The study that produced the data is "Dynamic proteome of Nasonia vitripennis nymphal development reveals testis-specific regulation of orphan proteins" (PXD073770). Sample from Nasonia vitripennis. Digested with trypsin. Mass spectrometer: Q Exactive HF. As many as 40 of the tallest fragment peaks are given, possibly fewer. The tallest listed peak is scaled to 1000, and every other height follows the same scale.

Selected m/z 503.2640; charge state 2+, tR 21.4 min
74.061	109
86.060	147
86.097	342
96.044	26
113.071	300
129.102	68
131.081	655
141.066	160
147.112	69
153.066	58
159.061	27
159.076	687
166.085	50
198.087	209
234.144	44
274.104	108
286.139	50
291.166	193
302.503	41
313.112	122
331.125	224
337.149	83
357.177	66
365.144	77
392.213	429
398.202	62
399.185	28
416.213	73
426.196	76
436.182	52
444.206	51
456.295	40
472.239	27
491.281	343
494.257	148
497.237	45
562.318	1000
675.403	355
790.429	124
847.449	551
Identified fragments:
147.11: y1+
234.14: y2+
291.17: y3+
392.21: y4+
491.28: y5+
562.32: y6+
675.40: y7+
790.43: y8+
847.45: y9+
159.08: b2+
331.13: b4+
444.21: b5+
129.10: y1-H2O+
141.07: b2-H2O+
198.09: b3-H2O+
313.11: b4-H2O+
426.20: b5-H2O+
497.24: b6-H2O+
131.08: a2+
416.21: a5+
494.26: precursor-H2O++
274.10: TGD internal
286.14: GDI internal
357.18: GDIA internal
74.06: T immonium
86.10: L/I immonium
Putative peptide: GTGDIAVTGSK
Estimated probability: 99%
Elemental formula: C41H72N12O17 | Calculated mass: 1004.5138 Da | Precursor mass error: -0.4 ppm | Bonds covered: 9 of 10 | Protein's organism: Nasonia vitripennis | Measured neutral mass: 1004.513 Da